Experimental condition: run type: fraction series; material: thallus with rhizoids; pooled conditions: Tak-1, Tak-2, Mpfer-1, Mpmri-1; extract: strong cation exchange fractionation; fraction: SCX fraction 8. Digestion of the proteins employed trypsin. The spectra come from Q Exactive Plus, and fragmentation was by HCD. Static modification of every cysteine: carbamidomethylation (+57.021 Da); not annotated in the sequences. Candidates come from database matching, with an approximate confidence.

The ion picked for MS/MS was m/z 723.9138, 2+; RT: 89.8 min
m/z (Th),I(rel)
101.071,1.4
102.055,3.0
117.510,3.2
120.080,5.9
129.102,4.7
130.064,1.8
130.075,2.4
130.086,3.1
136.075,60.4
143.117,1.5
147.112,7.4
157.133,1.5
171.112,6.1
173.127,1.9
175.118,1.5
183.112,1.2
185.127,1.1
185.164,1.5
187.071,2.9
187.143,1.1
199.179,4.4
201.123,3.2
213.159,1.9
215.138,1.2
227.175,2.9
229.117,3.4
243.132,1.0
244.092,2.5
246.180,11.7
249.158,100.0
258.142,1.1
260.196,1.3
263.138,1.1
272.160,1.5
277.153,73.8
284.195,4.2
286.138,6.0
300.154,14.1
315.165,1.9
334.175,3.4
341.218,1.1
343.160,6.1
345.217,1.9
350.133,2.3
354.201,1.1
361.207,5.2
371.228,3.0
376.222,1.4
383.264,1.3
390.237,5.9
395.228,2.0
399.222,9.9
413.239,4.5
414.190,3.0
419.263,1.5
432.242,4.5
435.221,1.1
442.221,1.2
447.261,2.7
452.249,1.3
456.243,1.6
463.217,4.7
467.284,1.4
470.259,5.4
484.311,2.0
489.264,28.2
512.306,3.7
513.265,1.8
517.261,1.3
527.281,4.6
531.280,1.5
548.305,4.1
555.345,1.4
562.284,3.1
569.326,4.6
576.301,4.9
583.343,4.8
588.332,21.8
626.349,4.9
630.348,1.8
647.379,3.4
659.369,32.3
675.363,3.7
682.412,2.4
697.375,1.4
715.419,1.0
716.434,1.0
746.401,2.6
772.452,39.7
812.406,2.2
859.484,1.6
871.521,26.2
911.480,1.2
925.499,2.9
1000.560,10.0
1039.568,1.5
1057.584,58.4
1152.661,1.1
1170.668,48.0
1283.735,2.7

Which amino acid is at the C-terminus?
That is lysine (K).

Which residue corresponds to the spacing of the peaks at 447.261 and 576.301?
Observed difference: 129.040. Matching residue: glutamate (E). Residue mass: 129.043.

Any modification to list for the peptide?
No modifications to list.

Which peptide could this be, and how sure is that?
YLLGEVLAVGADVK
Certainty: 99%
Competing matches: none in contention

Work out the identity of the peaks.
102.055 imm E | 129.102 y1-H2O | 130.086 y1-NH3 | 136.075 imm Y | 143.117 internal LG-CO | 147.112 y1 | 157.133 internal LA-CO | 171.112 internal LG | 185.127 internal LA | 185.164 internal VL-CO | 187.071 internal GE | 199.179 internal LL-CO | 201.123 internal EV-CO | 213.159 internal VL | 227.175 internal LL | 229.117 internal EV | 244.092 internal GAD | 246.180 y2 | 249.158 a2 | 277.153 b2 | 284.195 internal LLG | 286.138 internal GEV | 300.154 internal LGE | 341.218 internal LAVG | 343.160 internal VGAD | 361.207 y3 | 383.264 internal VLAV | 390.237 b3 | 399.222 internal LGEV | 413.239 internal LLGE | 419.263 a4 | 432.242 y4 | 447.261 b4 | 489.264 y5 | 548.305 a5 | 576.301 b5 | 588.332 y6 | 659.369 y7 | 675.363 b6 | 772.452 y8 | 859.484 b8 | 871.521 y9 | 1000.560 y10 | 1039.568 y11-H2O | 1057.584 y11 | 1152.661 y12-H2O | 1170.668 y12

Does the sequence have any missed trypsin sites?
It has none.